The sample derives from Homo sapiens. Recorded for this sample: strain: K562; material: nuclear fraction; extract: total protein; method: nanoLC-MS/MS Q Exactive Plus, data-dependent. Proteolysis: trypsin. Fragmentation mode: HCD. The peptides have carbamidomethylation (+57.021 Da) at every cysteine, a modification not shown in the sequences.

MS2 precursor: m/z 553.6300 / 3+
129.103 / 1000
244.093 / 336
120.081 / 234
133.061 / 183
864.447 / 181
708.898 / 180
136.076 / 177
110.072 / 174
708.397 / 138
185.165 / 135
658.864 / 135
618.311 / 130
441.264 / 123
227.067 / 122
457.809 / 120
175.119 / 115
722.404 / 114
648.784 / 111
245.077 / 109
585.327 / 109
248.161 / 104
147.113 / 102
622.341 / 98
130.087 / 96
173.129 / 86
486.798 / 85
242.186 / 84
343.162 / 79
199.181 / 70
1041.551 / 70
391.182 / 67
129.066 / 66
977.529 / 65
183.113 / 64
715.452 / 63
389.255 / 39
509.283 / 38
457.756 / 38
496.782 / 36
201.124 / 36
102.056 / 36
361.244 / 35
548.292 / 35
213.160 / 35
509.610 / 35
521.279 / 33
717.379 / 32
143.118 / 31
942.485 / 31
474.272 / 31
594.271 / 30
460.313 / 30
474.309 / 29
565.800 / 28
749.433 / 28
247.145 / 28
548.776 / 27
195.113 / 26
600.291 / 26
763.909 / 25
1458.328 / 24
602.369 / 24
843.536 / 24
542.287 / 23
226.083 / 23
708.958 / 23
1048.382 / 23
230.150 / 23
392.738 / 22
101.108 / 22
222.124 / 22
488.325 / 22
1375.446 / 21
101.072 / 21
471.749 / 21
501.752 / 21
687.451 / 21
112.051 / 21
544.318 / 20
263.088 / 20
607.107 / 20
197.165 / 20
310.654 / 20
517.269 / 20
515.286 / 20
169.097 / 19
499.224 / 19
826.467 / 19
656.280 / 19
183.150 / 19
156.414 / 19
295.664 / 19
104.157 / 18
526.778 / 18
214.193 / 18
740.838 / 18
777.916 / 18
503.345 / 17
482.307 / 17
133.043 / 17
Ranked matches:
#1 DQVFKVCANHVITK	0.99
Modifications: only the fixed ones; Molecular formula: C73H119N21O21S; Theoretical neutral mass: 1657.8610 Da; Precursor error: +4.3 ppm; Explained intensity: 48%; Precursor neutral mass: 1657.868 Da; Order not shown by the fragments: C7-H10
Identified fragments: 147.113 is y1; 248.161 is y2; 361.244 is y3; 460.313 is y4; 942.485 is y8; 471.749 is y8++; 1041.551 is y9; 521.279 is y9++; 585.327 is y10++; 658.864 is y11++; 708.397 is y12++; 515.286 is y13+++; 244.093 is b2; 343.162 is b3; 600.291 is b10++; 129.103 is y1-H2O; 130.087 is y1-NH3; 230.150 is y2-H2O; 763.909 is y13-NH3++; 226.083 is b2-H2O; 227.067 is b2-NH3; 474.309 is internal VFKV; 101.072 is Imm-Q; 101.108 is Imm-K; 110.072 is Imm-H; 120.081 is Imm-F; 133.043 is Imm-C(cam); 708.898 is y12++ isotope